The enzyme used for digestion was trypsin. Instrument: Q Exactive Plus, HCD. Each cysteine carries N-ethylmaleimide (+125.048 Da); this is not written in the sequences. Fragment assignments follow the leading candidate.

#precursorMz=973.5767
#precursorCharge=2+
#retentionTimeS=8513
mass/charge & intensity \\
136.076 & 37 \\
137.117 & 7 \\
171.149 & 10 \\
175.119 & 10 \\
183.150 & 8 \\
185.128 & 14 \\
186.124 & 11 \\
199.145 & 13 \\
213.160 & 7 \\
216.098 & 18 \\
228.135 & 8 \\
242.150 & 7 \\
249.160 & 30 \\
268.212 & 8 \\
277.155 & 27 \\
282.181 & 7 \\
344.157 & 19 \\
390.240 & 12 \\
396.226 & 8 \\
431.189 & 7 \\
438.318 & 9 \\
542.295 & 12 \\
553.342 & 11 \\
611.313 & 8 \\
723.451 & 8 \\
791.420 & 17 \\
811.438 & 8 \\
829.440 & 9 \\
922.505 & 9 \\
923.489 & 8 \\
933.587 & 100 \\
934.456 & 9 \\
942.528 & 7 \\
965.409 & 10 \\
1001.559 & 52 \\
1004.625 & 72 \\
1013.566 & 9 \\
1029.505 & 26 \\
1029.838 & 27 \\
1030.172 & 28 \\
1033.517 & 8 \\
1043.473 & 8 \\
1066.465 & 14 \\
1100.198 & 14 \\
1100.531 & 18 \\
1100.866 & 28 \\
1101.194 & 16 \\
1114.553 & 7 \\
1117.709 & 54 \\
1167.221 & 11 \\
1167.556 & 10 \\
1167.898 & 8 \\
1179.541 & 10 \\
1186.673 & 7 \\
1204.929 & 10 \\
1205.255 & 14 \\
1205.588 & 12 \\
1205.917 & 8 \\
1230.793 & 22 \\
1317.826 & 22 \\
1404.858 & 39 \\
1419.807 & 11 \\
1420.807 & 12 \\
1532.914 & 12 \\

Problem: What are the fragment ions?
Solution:
ion	m/z
y1-H2O	137.117
a2	171.149
internal LA	185.128
b2	199.145
internal VL	213.160
internal SQ	216.098
y2	268.212
internal LAP	282.181
internal SQQ	344.157
b4-H2O	396.226
internal SQQS	431.189
y4	438.318
b5	542.295
y5	553.342
b6-H2O	611.313
y7	723.451
b8-H2O	811.438
b8	829.440
y9	933.587
b9	942.528
y10	1004.625
b10	1013.566
y11	1117.709
y12	1230.793
y13	1317.826
y14	1404.858
y15	1532.914

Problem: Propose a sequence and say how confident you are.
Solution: VVSQQSSLLAPIAVDAVLK(+8.01)
Match confidence: 99%

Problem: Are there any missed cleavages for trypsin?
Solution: No, none.

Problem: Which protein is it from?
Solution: T-complex protein 1 subunit delta (CCT4, Q9VK69), residues 168 to 186.

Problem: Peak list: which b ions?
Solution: b2, b5, b8, b9 and b10.

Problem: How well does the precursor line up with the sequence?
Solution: The m/z should be 973.5742 in theory, so the error is +2.5 ppm.